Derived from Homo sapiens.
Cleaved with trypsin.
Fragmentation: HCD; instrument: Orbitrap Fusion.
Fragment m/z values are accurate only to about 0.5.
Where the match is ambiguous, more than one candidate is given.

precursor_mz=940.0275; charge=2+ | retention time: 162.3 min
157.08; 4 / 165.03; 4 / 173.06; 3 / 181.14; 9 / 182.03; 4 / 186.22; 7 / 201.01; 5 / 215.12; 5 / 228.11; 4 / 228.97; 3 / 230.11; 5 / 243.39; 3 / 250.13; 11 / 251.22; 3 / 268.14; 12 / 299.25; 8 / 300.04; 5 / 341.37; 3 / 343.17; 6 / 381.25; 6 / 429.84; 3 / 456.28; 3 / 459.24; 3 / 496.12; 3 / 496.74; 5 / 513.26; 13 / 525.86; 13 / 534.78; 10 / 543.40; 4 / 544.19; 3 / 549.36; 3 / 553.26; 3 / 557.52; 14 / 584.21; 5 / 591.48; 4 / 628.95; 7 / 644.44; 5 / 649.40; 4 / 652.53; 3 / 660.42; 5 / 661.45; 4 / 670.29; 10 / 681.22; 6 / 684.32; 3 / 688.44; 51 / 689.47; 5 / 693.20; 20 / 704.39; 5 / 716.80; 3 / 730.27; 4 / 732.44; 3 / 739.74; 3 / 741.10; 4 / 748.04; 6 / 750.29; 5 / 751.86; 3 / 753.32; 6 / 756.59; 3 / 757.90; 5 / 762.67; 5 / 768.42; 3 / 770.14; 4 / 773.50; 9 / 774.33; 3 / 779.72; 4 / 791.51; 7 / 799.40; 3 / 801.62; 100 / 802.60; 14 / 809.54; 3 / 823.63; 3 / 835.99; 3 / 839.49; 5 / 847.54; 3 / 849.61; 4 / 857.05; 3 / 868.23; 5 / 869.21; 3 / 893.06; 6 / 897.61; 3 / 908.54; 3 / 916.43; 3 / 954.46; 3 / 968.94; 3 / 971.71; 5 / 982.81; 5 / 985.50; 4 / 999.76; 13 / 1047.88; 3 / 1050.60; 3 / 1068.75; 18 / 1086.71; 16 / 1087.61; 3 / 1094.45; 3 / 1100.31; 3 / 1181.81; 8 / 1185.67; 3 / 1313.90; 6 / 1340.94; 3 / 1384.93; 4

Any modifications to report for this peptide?
Yes. To be listed: a TMT 6/10/11-plex tag on the N-terminus.

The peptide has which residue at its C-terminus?
That is tyrosine (Y).

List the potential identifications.
#1 (tmt)-IITMLPTSINAIEAY (99%)

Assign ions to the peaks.
b2 at 456.28, b3 at 557.52, b4 at 688.44, b5 at 801.62, b7 at 999.76, b8 at 1086.71, b10 at 1313.90, b11 at 1384.93, b4-H2O at 670.29, b8-H2O at 1068.75, b9-H2O at 1181.81, a4 at 660.42, a5 at 773.50, b4+i at 689.47, b5+i at 802.60, b8+i at 1087.61

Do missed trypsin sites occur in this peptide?
No, none.